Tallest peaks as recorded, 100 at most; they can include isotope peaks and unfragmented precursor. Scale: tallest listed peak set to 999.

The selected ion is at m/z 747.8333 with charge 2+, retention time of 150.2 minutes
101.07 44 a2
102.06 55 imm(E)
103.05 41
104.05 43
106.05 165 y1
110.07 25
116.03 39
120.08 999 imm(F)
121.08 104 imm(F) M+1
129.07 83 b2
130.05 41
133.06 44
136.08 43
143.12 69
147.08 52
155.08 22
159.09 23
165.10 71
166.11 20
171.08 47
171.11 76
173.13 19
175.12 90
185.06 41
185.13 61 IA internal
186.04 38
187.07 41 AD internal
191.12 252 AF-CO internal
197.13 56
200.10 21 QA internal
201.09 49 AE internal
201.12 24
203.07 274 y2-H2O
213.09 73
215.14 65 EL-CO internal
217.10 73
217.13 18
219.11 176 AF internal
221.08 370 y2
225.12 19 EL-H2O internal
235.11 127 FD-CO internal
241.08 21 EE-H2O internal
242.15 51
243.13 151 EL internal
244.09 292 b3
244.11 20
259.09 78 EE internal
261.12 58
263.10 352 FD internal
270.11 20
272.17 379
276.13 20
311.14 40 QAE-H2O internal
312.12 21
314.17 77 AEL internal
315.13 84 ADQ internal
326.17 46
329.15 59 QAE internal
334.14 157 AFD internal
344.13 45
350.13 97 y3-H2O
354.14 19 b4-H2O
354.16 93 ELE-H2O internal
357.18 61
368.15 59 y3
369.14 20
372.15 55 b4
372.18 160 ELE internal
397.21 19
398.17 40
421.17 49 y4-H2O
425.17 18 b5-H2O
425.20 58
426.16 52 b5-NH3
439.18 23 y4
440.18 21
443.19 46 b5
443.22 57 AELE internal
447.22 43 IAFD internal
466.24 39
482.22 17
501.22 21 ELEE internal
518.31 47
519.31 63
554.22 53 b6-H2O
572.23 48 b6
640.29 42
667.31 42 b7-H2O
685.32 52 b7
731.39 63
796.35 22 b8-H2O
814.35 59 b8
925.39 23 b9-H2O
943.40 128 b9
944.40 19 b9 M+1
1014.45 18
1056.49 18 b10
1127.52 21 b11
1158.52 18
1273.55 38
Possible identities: {"GADQAELEEIAFDS": "very strong, 99%"}
Mods: none
Molecular formula: C63H95N15O27
Precursor mass error: -0.1 ppm
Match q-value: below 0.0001
Protein match: Collagen alpha-3(VI) chain (COL6A3, P12111)
Residues: 586-599
Organism: Homo sapiens

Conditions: Sampled organism(s): Homo sapiens. Experimental condition: material: brain microvessels; extract: tryptic peptides (FASP). enzyme=trypsin. Instrument and fragmentation method: Q Exactive HF, HCD.